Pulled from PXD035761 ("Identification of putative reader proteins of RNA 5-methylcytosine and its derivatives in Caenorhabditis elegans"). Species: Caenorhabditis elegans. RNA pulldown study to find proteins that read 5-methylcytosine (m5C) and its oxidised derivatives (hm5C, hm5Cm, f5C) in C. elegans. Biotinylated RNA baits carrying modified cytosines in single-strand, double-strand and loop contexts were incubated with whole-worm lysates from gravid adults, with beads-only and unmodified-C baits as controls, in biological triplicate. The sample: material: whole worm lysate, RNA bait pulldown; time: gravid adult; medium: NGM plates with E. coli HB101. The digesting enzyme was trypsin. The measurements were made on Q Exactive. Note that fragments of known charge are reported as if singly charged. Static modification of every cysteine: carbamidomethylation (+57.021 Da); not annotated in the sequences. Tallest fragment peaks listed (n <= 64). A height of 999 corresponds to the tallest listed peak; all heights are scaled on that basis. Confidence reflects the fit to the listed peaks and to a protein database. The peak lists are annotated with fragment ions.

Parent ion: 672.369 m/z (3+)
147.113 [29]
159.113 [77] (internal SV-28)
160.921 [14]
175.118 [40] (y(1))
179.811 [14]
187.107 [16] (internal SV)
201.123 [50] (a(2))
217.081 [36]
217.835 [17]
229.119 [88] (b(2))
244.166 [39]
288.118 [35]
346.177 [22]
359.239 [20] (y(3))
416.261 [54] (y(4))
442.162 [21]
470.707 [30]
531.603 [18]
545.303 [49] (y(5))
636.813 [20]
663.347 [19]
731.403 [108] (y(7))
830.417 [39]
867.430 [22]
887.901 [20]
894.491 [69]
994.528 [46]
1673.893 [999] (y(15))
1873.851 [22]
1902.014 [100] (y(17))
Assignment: IDIPANRYDLLSVEGLAR, 90%
Mods: none; Elemental formula: C89H147N25O28; Monoisotopic mass: 2014.0847 Da; Explained intensity: 75%; Cleavages seen: 8 of 17; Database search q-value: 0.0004; From protein: Phenylalanine--tRNA ligase beta subunit (fars-3, Q19713); Residues: 65-82; Organism: Caenorhabditis elegans; Precursor neutral mass: 2014.085 Da; Residues whose order the peaks leave open: P4-L11, S12-V13, L16-A17